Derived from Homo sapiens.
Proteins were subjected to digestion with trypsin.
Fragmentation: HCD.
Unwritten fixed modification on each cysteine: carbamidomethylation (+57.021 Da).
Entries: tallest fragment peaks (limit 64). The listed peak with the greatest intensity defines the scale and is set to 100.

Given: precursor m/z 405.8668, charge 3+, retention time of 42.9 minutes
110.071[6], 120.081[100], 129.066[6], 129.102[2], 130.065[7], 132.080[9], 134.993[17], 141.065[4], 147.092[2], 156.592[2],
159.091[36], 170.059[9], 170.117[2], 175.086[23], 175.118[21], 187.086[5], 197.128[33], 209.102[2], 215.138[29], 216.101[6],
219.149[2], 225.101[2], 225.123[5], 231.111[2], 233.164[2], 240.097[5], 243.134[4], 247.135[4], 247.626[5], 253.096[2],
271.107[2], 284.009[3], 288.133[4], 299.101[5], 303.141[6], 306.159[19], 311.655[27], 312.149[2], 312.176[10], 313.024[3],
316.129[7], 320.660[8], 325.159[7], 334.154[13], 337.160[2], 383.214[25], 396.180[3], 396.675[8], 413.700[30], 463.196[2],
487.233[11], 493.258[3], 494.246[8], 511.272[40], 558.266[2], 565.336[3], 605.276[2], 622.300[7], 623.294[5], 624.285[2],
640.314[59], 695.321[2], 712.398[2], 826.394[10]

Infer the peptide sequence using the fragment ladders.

A precursor at m/z 405.8668 with charge 3+ means a neutral mass of 1214.579 Da.

Series: y; read from: C-terminus; start: water plus a proton (19.018):
y1 175.118: +156.100 = R
y2 312.176: +137.058 = H
y3 383.214: +71.038 = A
y4 511.272: +128.058 = Q
y5 640.314: +129.042 = E
y6 826.394: +186.080 = W
Last y -> MH+ (whole peptide): 389.19 = a stretch that the mass alone does not identify

So far the sequence reads (389.19 Da)WEQAHR, with masses in place of the unread parts.

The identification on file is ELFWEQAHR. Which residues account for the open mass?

ELF accounts for the 389.19 gap (calc. 389.195).
Total: 1214.583 Da calculated, 1214.579 Da from the precursor.

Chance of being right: 0.99
Labelled peaks: 110.071 [Imm-H]; 120.081 [Imm-F]; 156.592 [y2^2]; 159.091 [Imm-W]; 175.118 [y1]; 209.102 [AH internal]; 215.138 [a2]; 225.123 [b2-18]; 243.134 [b2]; 247.626 [y4-17^2]; 288.133 [WE-28 internal]; 306.159 [FW-28 internal]; 311.655 [y5-18^2]; 312.149 [y5-17^2]; 312.176 [y2]; 316.129 [WE internal]; 320.660 [y5^2]; 325.159 [y7^3]; 334.154 [FW internal]; 337.160 [QAH internal]; 383.214 [y3]; 413.700 [y6^2]; 463.196 [FWE internal]; 487.233 [y7^2]; 493.258 [y4-18]; 494.246 [y4-17]; 511.272 [y4]; 558.266 [b4-18]; 622.300 [y5-18]; 640.314 [y5]; 826.394 [y6]